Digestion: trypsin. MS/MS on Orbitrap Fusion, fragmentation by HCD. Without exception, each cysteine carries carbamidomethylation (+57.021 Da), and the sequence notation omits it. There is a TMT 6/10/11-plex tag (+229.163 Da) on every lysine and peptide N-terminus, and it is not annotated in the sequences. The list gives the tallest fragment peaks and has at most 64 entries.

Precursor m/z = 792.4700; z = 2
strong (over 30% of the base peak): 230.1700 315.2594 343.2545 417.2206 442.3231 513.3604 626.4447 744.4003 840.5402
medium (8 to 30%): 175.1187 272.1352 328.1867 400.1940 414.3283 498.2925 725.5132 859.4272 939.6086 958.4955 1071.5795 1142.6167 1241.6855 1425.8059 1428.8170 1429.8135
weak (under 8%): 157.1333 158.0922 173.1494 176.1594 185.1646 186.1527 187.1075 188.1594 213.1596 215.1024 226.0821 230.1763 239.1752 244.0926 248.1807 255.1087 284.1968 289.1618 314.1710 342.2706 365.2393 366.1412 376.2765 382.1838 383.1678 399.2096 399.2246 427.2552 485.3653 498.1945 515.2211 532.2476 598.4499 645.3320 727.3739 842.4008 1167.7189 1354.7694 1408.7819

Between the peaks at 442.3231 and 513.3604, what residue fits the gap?
The separation is 71.0373, consistent with alanine (A) at residue mass 71.0371.

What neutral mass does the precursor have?
1582.925 Da, found by subtracting 1.00728 from the m/z and multiplying the difference by 2.

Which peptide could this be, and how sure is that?
LVAIVDVIDQNR
ID confidence: 0.99
Not ruled out: n/a

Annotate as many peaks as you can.
158.09 is y_1-NH3 | 175.12 is y_1 | 185.16 is int(IV-CO) | 187.11 is int(VD-CO) | 213.16 is int(IV) | 215.10 is int(VD) | 230.17 is tag ion | 244.09 is int(DQ) | 272.14 is y_2-NH3 | 284.20 is int(VAI) | 289.16 is y_2 | 314.17 is int(VDV) | 315.26 is a_1 | 328.19 is int(IVD) | 343.25 is b_1 | 399.21 is y_3-H2O | 399.22 is int(AIVD) | 400.19 is y_3-NH3 | 414.33 is a_2 | 417.22 is y_3 | 427.26 is int(IVDV) | 442.32 is b_2 | 485.37 is a_3 | 513.36 is b_3 | 515.22 is y_4-NH3 | 532.25 is y_4 | 598.45 is a_4 | 626.44 is b_4 | 645.33 is y_5 | 725.51 is b_5 | 727.37 is y_6-NH3 | 744.40 is y_6 | 840.54 is b_6 | 842.40 is y_7-NH3 | 859.43 is y_7 | 939.61 is b_7 | 958.50 is y_8 | 1071.58 is y_9 | 1142.62 is y_10 | 1167.72 is b_9 | 1241.69 is y_11